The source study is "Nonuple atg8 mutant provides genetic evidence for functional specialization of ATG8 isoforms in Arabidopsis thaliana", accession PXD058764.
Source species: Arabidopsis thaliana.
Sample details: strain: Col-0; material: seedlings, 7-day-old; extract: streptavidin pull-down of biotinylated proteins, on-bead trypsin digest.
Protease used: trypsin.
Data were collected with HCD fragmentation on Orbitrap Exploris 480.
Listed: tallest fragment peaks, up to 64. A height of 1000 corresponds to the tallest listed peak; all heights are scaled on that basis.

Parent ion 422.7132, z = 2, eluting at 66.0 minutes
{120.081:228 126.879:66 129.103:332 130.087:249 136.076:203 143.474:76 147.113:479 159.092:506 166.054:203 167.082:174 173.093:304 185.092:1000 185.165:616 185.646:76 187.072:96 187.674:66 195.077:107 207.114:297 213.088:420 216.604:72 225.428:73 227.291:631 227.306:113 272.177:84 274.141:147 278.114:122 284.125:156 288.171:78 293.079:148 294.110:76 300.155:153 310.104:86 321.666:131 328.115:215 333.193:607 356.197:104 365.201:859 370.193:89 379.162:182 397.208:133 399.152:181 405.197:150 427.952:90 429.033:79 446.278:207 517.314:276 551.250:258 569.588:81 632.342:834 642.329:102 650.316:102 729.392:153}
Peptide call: DPDALWK (confidence 0.99)
Mods: none
Formula: C39H57N9O12
Calculated mass: 843.4127 Da
Precursor mass error: -1.0 ppm
Matched intensity: 58%
Backbone bonds with an ion: 6 of 6
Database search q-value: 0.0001
Peak assignments: 129.103 (y1-H2O), 130.087 (y1-NH3), 147.113 (y1), 159.092 (immonium W), 185.092 (a2), 187.072 (int. DA), 195.077 (b2-H2O), 213.088 (b2), 284.125 (int. PDA), 300.155 (int. DAL), 310.104 (b3-H2O), 328.115 (b3), 333.193 (y2), 356.197 (y6-H2O++), 365.201 (y6++), 397.208 (int. PDAL), 399.152 (b4), 446.278 (y3), 517.314 (y4), 632.342 (y5), 729.392 (y6)